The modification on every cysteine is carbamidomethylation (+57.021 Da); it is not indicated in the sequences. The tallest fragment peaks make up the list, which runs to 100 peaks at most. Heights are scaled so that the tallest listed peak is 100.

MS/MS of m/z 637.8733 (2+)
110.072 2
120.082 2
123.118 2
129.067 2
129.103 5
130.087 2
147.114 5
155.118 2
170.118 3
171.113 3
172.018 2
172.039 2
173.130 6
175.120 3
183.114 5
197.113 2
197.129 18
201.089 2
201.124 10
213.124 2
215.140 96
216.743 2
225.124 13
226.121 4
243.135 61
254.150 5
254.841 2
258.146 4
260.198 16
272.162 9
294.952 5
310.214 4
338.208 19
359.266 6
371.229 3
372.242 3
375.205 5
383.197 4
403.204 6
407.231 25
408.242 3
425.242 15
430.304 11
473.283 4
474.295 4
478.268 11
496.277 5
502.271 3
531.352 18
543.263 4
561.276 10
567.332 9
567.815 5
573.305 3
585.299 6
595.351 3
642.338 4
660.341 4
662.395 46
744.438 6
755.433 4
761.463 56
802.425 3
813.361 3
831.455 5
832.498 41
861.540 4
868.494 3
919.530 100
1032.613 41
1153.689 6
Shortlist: {"ELLSAVMTAVLK": "99%"}
Modifications: none
Molecular formula: C57H103N13O17S
Matched intensity: 76%
Observed mass: 1273.732 Da
Peak annotations: y1 at 147.11 | y2 at 260.20 | y3 at 359.27 | y4 at 430.30 | y5 at 531.35 | y6 at 662.40 | y7 at 761.46 | y8 at 832.50 | y9 at 919.53 | y10 at 1032.61 | b2 at 243.14 | y1-H2O at 129.10 | y1-NH3 at 130.09 | y7-NH3 at 744.44 | y8-NH3^2 at 408.24 | b2-H2O at 225.12 | b3-H2O at 338.21 | b4-H2O at 425.24 | b5-H2O at 496.28 | b6-H2O at 595.35 | a2 at 215.14 | internal AV at 171.11 | internal LS-CO at 173.13 | internal LS-H2O at 183.11 | internal LS at 201.12 | internal LSA-H2O at 254.15 | internal SAV at 258.15 | internal LSA at 272.16 | internal LSAV at 371.23 | internal AVMT at 403.20

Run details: Organism(s): Homo sapiens. How were the ions fragmented? By HCD.